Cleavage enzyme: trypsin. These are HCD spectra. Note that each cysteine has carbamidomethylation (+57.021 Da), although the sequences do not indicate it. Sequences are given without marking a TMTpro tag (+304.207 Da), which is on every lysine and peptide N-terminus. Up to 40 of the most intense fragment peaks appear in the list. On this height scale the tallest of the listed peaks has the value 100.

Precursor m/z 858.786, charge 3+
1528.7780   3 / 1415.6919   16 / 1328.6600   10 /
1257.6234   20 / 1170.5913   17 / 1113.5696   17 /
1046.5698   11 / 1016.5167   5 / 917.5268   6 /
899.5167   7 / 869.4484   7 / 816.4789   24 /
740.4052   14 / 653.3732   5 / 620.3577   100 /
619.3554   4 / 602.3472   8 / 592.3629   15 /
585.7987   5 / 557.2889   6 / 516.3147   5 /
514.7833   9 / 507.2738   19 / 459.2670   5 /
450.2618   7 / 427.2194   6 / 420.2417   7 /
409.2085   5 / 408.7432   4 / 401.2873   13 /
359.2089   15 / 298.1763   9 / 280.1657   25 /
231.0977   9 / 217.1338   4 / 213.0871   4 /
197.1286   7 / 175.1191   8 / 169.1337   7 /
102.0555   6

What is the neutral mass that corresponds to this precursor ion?
The value is 2573.336 Da, the product of (m/z − 1.00728) and 3.

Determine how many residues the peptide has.
Residues: 21.

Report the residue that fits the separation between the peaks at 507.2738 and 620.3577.
The distance between the peaks is 113.0839, which fits the residue mass of leucine or isoleucine (L/I), 113.0841.

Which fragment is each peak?
175.1191 -> y1+, 401.2873 -> y3+, 516.3147 -> y4+, 653.3732 -> y5+, 740.4052 -> y6+, 869.4484 -> y7+, 1016.5167 -> y8+, 1113.5696 -> y9+, 557.2889 -> y9++, 1170.5913 -> y10+, 585.7987 -> y10++, 1257.6234 -> y11+, 1328.6600 -> y12+, 1415.6919 -> y13+, 1528.7780 -> y14+, 420.2417 -> b1+, 507.2738 -> b2+, 620.3577 -> b3+, 816.4789 -> b5+, 917.5268 -> b6+, 1046.5698 -> b7+, 602.3472 -> b3-H2O+, 899.5167 -> b6-H2O+, 592.3629 -> a3+, 169.1337 -> internal PV-CO, 197.1286 -> internal PV, 213.0871 -> internal TE-H2O, 231.0977 -> internal TE, 280.1657 -> internal SIP-H2O, 298.1763 -> internal SIP, 427.2194 -> internal PVTE, 102.0555 -> imm E

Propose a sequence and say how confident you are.
* DSIPVTELSASGPFESHDLLR 99%

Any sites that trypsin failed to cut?
No missed cleavages.

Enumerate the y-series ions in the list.
y1, y3, y4, y5, y6, y7, y8, y9, y10, y11, y12, y13 and y14.